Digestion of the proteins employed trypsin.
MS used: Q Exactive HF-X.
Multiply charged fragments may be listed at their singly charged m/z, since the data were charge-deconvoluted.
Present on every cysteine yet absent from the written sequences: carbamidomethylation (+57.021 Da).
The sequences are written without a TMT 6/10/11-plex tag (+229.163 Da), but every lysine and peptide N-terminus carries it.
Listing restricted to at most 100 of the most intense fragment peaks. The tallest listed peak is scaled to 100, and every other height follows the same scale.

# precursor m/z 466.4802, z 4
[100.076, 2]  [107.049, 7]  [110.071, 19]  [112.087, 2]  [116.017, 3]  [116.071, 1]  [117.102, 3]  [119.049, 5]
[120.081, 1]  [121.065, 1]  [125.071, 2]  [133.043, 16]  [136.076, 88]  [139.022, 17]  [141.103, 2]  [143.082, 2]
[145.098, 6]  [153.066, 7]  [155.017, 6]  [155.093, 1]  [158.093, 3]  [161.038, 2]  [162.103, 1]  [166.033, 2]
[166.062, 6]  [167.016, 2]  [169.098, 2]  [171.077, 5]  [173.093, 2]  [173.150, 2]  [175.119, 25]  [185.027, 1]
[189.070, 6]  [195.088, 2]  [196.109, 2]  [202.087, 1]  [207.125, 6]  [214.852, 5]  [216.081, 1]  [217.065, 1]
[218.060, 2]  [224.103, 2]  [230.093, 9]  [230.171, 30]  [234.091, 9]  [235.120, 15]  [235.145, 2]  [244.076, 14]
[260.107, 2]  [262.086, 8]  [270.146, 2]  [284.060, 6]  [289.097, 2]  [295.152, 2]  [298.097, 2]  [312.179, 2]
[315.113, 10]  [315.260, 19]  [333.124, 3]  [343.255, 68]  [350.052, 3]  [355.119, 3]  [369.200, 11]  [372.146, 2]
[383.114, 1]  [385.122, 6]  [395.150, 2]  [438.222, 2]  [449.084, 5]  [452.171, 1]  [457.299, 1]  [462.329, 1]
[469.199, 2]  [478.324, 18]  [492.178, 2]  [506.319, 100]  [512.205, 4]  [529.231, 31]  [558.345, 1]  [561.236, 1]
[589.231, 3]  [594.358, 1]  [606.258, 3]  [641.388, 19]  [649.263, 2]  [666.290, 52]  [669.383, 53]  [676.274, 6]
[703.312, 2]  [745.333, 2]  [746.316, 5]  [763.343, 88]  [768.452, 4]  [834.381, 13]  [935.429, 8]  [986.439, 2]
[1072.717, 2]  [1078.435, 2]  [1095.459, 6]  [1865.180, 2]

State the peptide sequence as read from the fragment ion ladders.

The precursor has m/z 466.4802 and charge 4+, which gives a neutral mass of 1861.892 Da.

y series, reading in from the C-terminus, initial value water plus a proton (19.018):
y1 175.119: +156.101 = R
y2 312.179: +137.060 = H
y3 369.200: +57.021 = G
y4 529.231: +160.031 = C(+57.02)
y5 666.290: +137.059 = H
y6 763.343: +97.053 = P
y7 834.381: +71.038 = A
y8 935.429: +101.048 = T
y9 1095.459: +160.030 = C(+57.02)
Difference between MH+ and the last y ion: 767.44 = unidentified residues

b series, read from the N-terminus, starting from a proton (1.007):
b1 343.255: +342.248 = L/I with the terminal +229.16
b2 506.319: +163.064 = Y
b3 669.383: +163.064 = Y
b4 768.452: +99.069 = V

The spectrum matches LYYVCTAPHCGHR, whose calculated mass is 1861.892 Da. Note that the steps do not separate L from I.

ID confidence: high, 99%
Ions assigned:
mz,ion
175.119,y1
312.179,y2
369.200,y3
529.231,y4
666.290,y5
763.343,y6
834.381,y7
935.429,y8
1095.459,y9
343.255,b1
506.319,b2
669.383,b3
768.452,b4
158.093,y1-NH3
295.152,y2-NH3
512.205,y4-NH3
649.263,y5-NH3
746.316,y6-NH3
1078.435,y9-NH3
315.260,a1
478.324,a2
641.388,a3
141.103,int. AP-CO
145.098,int. TA-CO
169.098,int. AP
173.093,int. TA
195.088,int. GH
207.125,int. PH-CO
218.060,int. CG
234.091,int. CT-CO
235.120,int. PH
244.076,int. CT-H2O
260.107,int. VC
262.086,int. CT
270.146,int. TAP
298.097,int. HC
315.113,int. CTA-H2O
333.124,int. CTA
355.119,int. HCG
395.150,int. PHC
452.171,int. PHCG
492.178,int. HCGH
589.231,int. PHCGH
110.071,immonium H
112.087,immonium R-NH3
133.043,immonium C(cam)
136.076,immonium Y
230.171,cleaved tag